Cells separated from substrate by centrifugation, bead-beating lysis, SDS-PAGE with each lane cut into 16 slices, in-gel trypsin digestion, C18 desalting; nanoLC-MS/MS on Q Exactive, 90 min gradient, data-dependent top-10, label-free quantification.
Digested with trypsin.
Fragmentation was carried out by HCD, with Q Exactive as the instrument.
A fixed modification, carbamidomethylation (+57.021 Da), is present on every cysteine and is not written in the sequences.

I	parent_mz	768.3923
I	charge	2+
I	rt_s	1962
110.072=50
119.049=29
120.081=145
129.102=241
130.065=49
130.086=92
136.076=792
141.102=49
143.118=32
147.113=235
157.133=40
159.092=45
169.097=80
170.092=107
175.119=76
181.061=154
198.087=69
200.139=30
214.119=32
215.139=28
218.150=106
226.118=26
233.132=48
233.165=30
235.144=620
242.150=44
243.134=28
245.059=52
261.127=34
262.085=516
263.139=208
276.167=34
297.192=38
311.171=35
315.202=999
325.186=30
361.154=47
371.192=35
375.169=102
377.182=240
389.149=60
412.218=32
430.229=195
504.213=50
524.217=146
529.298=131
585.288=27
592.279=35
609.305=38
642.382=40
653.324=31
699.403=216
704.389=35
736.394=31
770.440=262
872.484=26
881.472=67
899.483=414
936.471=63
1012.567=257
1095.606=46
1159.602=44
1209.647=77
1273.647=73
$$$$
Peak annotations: 147.113 (y(1) +K), 218.150 (y(2) +A), 315.202 (y(3) +P), 430.229 (y(4) +D), 529.298 (y(5) +V), 642.382 (y(6) +I), 699.403 (y(7) +G), 770.440 (y(8) +A), 899.483 (y(9) +E), 1012.567 (y(10) +I), 1159.602 (y(11) +M(ox)), 1273.647 (y(12) +N), 263.139 (b(2) +YV), 377.182 (b(3) +N), 524.217 (b(4) +M(ox)), 129.102 (y(1)-H2O), 130.086 (y(1)-NH3), 200.139 (y(2)-H2O), 297.192 (y(3)-H2O), 412.218 (y(4)-H2O), 881.472 (y(9)-H2O), 1095.606 (y(11)-CH4SO), 1209.647 (y(12)-CH4SO), 235.144 (a(2)), 736.394 (precursor-CH4SO(2+)), 141.102 (int PA-CO), 169.097 (int PA), 214.119 (int VN), 215.139 (int IE-CO), 233.132 (int M(ox)I-CO), 242.150 (int AGI), 243.134 (int IE), 261.127 (int M(ox)I), 262.085 (int NM(ox)), 361.154 (int VNM(ox)), 371.192 (int IEAG), 375.169 (int NM(ox)I), 504.213 (int NM(ox)IE), 136.076 (immonium Y)
Best candidate: YVNM(ox)IEAGIVDPAK
Reliability: almost certain
Close rivals: none
Mods: oxidation on M4 | Theoretical neutral mass: 1534.7701 Da | Bond coverage: 12 of 13 | Protein match: Chaperonin GroEL (groEL, P48212) | Species: Acetivibrio thermocellus | Measured neutral mass: 1534.770 Da | Stretches of unproven order: Y1-V2